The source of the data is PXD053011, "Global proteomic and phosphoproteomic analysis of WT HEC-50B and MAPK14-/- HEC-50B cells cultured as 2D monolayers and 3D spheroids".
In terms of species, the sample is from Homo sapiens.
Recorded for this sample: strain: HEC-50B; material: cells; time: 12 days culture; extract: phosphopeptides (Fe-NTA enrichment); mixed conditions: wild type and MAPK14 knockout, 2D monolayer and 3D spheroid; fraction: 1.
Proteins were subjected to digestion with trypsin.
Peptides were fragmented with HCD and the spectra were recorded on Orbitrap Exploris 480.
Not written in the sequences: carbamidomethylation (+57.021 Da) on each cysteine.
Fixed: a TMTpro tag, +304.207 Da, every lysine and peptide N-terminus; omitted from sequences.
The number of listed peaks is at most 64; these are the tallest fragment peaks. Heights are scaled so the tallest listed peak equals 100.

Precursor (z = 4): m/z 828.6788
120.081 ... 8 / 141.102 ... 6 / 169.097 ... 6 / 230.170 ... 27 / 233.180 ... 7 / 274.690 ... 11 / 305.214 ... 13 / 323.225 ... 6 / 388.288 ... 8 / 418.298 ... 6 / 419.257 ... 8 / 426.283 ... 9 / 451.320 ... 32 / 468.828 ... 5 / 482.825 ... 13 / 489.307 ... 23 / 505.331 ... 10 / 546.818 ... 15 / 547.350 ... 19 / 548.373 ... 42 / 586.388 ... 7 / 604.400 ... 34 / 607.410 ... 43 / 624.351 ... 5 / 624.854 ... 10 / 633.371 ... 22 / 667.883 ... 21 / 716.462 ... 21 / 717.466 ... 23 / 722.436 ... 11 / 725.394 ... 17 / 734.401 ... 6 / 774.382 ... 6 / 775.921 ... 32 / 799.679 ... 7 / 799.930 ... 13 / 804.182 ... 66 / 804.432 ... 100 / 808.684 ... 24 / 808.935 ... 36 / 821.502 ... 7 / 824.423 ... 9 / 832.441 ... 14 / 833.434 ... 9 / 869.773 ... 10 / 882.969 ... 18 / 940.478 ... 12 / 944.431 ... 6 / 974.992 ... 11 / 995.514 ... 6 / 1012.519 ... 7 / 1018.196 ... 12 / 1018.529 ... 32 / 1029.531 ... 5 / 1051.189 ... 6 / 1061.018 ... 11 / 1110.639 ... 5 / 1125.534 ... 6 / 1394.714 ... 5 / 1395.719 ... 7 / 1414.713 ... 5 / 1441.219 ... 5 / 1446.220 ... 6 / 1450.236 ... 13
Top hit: NKLEGDS(ph)DVDSELEDRVDGVK - 0.99
Precursor mass error: +3.3 ppm
Matched intensity: 56%
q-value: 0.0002
From protein: Unconventional myosin-XVIIIa (MYO18A, Q92614)
Species: Homo sapiens
Measured neutral mass: 3310.686 Da
Ion assignments: 451.32 y1, 607.41 y3, 722.44 y4, 821.50 y5, 489.31 y6^2, 546.82 y7^2, 667.88 y9^2, 775.92 y11^2, 833.43 y12^2, 882.97 y13^2, 940.48 y14^2, 419.26 b1, 426.28 b2^2, 482.83 b3^2, 547.35 b4^2, 633.37 b6^2, 774.38 b8^2, 974.99 y15-H3PO4^2, 1061.02 y17-H3PO4^2, 1125.53 y18-H3PO4^2, 624.85 b6-NH3^2, 1414.71 b7-H2O, 725.39 b8-H3PO4^2, 832.44 b10-H3PO4^2, 804.18 precursor-H3PO4^4, 824.42 precursor-NH3^4, 305.21 whole tag, 804.43 precursor-H3PO4^4 isotope